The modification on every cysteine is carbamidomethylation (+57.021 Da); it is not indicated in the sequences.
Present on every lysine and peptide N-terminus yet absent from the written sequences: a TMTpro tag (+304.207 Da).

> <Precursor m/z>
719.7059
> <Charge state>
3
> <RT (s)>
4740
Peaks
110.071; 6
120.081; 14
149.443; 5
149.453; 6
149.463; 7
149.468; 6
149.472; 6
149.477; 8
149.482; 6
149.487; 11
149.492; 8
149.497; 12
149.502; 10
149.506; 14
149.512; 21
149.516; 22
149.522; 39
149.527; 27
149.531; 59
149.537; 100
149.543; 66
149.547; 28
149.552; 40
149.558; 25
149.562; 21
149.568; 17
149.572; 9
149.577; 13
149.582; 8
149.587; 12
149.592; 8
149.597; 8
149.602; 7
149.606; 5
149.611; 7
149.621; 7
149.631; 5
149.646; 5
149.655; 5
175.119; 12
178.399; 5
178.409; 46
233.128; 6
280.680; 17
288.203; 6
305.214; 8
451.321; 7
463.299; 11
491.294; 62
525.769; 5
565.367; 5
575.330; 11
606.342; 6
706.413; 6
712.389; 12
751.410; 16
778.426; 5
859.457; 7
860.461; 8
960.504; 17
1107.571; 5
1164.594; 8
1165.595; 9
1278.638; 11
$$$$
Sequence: WPYQNGFTFHTWLR
Confidence in the match: 0.99
Close rivals: -
Molecular formula: C99[13C]7H142N24[15N]2O23; Explained intensity: 22%; Bonds covered: 11 of 13; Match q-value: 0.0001
Peaks accounted for:
y1 +R: 175.12
y2 +L: 288.20
y4 +TW: 575.33
y5 +H: 712.39
y6 +F: 859.46
y7 +T: 960.50
y8 +F: 1107.57
y9 +G: 1164.59
y10 +N: 1278.64
b1 +W: 491.29
b3 +PY: 751.41
a1: 463.30
Imm-H: 110.07
Imm-F: 120.08
tag ion: 305.21
y6 13C: 860.46
y9 13C: 1165.60

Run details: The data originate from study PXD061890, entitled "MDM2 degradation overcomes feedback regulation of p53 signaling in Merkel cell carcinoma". Organism of origin: Homo sapiens. For digestion, trypsin was used. Spectra were recorded on Orbitrap Fusion Lumos using HCD fragmentation.